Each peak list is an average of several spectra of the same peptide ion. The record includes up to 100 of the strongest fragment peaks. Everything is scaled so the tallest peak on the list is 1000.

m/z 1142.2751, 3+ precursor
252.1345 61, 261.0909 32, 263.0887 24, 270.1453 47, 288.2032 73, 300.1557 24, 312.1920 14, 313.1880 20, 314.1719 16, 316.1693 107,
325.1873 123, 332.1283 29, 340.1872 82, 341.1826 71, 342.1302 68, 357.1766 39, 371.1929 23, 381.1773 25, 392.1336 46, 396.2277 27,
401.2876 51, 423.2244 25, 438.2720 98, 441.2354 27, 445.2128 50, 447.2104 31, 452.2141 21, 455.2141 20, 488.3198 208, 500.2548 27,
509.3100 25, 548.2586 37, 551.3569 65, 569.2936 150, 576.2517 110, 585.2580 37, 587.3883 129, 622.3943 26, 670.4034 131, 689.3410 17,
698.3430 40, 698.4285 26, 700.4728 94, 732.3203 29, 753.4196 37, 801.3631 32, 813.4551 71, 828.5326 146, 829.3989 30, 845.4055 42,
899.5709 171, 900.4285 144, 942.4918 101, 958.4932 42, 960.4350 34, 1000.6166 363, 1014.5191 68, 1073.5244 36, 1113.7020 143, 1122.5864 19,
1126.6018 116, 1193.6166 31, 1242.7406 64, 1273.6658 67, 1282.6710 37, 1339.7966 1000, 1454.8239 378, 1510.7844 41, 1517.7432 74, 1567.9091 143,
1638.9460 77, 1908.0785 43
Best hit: ALMMEPQVLLFDEPTAALDPEITAQIVSIIR (likely); (+71.04)-LMMEPQVLLFDEPTAALDPEITAQIVSIIR (unlikely)
The fragments do not clearly separate these candidates.
Annotated peaks under the best match: 288.2032 y2, 401.2876 y3, 488.3198 y4, 587.3883 y5, 700.4728 y6, 828.5326 y7, 899.5709 y8, 1000.6166 y9, 1113.7020 y10, 1242.7406 y11, 1339.7966 y12, 670.4034 y12++, 1454.8239 y13, 1567.9091 y14, 1638.9460 y15, 1908.0785 y18, 316.1693 b3, 447.2104 b4, 576.2517 b5, 801.3631 b7, 900.4285 b8, 1126.6018 b10, 1273.6658 b11, 1517.7432 b13, 548.2586 a5, 252.1345 internal PTA-H2O, 261.0909 internal ME, 263.0887 internal MM, 270.1453 internal PTA, 300.1557 internal ALD, 313.1880 internal AQI, 325.1873 internal PQV, 340.1872 internal PEI, 341.1826 internal PTAA, 342.1302 internal DEP, 371.1929 internal AALD, 392.1336 internal MME, 438.2720 internal PQVL, 441.2354 internal PEIT, 455.2141 internal LDPE, 551.3569 internal PQVLL, 569.2936 internal PTAALD, 698.4285 internal PQVLLF

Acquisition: Species: Escherichia coli. Precursors were fragmented using HCD.